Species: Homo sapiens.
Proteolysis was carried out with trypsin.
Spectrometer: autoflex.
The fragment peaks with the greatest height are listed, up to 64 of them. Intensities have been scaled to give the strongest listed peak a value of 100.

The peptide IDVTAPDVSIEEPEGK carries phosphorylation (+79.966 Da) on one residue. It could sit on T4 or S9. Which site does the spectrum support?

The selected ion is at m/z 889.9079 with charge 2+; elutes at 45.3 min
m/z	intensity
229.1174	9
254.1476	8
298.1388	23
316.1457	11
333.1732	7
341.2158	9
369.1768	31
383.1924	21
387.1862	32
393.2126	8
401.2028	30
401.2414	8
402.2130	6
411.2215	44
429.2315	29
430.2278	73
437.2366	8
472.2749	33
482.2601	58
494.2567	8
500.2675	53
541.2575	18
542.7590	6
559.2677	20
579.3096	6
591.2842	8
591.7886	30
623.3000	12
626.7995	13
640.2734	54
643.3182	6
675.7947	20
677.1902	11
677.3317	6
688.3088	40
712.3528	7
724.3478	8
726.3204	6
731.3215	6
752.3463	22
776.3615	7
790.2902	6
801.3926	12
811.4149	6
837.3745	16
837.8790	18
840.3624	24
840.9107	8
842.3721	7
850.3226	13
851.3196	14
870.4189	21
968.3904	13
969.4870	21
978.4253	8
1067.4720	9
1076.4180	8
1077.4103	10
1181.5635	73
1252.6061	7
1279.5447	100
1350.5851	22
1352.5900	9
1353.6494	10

Evidence: b5 at 500.2675, y11^2 at 640.2734 and y11 at 1279.5447. Fits S9. Does not fit T4. The modified residue is S9: IDVTAPDVS[+79.9663]IEEPEGK.

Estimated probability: 99%
Assigned peaks: b2 (229.1174) | y3-17 (316.1457) | y3 (333.1732) | int APDV (383.1924) | int DVTA (387.1862) | b4-18 (411.2215) | b4 (429.2315) | y4 (430.2278) | a5 (472.2749) | b5-18 (482.2601) | b5 (500.2675) | y5-18 (541.2575) | y10-98^2 (542.7590) | y5 (559.2677) | b6-18 (579.3096) | y11-98^2 (591.2842) | y12-98^2 (626.7995) | y11^2 (640.2734) | y12^2 (675.7947) | y13-98^2 (677.3317) | y6 (688.3088) | b7 (712.3528) | y13^2 (726.3204) | y7 (801.3926) | b8 (811.4149) | p-98^2 (840.9107) | y8-98 (870.4189) | y8 (968.3904) | y9-98 (969.4870) | b9 (978.4253) | y9 (1067.4720) | y11-98 (1181.5635) | y12-98 (1252.6061) | y11 (1279.5447) | y12 (1350.5851) | y13-98 (1353.6494)